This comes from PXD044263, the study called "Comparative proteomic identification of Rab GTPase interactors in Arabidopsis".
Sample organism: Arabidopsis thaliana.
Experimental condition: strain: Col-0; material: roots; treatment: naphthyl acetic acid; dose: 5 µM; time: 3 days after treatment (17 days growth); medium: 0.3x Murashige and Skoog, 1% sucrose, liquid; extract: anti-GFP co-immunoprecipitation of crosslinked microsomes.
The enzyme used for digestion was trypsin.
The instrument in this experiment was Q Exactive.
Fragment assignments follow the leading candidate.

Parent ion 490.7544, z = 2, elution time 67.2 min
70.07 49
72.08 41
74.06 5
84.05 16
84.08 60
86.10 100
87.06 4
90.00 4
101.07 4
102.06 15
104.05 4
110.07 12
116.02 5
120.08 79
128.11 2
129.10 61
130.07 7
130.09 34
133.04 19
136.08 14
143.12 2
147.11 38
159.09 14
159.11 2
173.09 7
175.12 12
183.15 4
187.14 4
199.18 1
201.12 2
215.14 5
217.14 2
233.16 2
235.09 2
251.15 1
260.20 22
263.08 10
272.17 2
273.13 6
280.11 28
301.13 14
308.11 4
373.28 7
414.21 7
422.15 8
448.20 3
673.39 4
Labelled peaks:
y1+ +K	147.11
y2+ +L	260.20
y3+ +L	373.28
b2+ +C(+57.02)F	308.11
b3+ +N	422.15
y1-H2O+	129.10
y1-NH3+	130.09
a1+	133.04
a2+	280.11
internal NW-CO	273.13
internal NW	301.13
internal NWL	414.21
internal FNW	448.20
imm K-NH3	84.08
imm L/I	86.10
imm N	87.06
imm F	120.08
imm W	159.09
Sequences that fit:
#1 C(+57.02)FNWLLK	98%
Calculated mass: 979.4950 Da
Bond coverage: 5 of 6
Protein's organism: Arabidopsis thaliana
Measured neutral mass: 979.494 Da
Order taken from the database: C1-F2